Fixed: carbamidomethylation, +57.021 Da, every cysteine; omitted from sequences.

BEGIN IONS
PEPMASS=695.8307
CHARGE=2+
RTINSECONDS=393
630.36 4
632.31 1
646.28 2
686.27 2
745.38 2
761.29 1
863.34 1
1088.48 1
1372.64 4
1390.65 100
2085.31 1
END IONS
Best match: EGSRTDDEVVQR, probability 90%
Error: -1.1 ppm
Bonds covered: 3 of 11
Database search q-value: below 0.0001
Protein match: Endoplasmin (HSP90B1, Q95M18)
Position in protein: 40-51
Organism: Bos taurus
Precursor neutral mass: 1389.647 Da
Order not fixed by the main ion series: E1-D6, E8-V10, Q11-R12
Fragment annotation: 630.36 (y5), 745.38 (y6), 646.28 (b6), 761.29 (b7), 1088.48 (b10), 1390.65 (precursor)

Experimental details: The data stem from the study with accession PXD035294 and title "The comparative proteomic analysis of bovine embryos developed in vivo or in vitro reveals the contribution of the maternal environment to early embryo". The sample material stems from Bos taurus. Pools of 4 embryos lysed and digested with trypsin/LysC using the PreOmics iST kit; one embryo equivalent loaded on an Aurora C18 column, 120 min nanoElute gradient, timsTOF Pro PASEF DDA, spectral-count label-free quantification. Sample conditions: material: pool of 4 embryos; time: 4-6 cell stage. The proteins underwent trypsin digestion. Spectra from timsTOF.